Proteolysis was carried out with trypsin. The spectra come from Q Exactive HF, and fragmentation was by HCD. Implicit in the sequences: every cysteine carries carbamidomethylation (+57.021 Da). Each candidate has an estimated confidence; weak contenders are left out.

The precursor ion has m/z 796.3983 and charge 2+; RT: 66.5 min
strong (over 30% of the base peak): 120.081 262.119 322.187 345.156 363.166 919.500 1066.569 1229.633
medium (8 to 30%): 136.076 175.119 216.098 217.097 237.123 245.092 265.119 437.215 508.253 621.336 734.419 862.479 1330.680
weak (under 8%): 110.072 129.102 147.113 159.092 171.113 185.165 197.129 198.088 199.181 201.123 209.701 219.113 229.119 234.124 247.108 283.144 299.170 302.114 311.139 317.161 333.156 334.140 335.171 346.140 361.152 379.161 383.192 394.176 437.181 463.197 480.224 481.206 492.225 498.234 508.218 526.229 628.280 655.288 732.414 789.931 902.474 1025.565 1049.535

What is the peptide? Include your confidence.
FNTYFGQLLADFR, very strong

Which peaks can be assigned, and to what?
immonium F = 120.081 | immonium Y = 136.076 | y(1)+ = 175.119 | int NT-H2O = 198.088 | int NT = 216.098 | a(2)+ = 234.124 | int TY-CO = 237.123 | b(2)-NH3+ = 245.092 | int TY-H2O = 247.108 | b(2)+ = 262.119 | int TY = 265.119 | int YF-CO = 283.144 | int GQL = 299.170 | int YF = 311.139 | y(2)+ = 322.187 | int FGQ = 333.156 | int ADF = 334.140 | a(3)+ = 335.171 | b(3)-H2O+ = 345.156 | b(3)-NH3+ = 346.140 | int NTY-H2O = 361.152 | b(3)+ = 363.166 | int NTY = 379.161 | y(3)+ = 437.215 | a(4)+ = 498.234 | b(4)-H2O+ = 508.218 | y(4)+ = 508.253 | b(4)+ = 526.229 | y(5)+ = 621.336 | b(5)-H2O+ = 655.288 | y(6)+ = 734.419 | y(7)+ = 862.479 | y(8)-NH3+ = 902.474 | y(8)+ = 919.500 | y(9)-NH3+ = 1049.535 | y(9)+ = 1066.569 | y(10)+ = 1229.633 | y(11)+ = 1330.680

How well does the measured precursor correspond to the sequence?
Against the calculated m/z of 796.3988, the error is -0.6 ppm.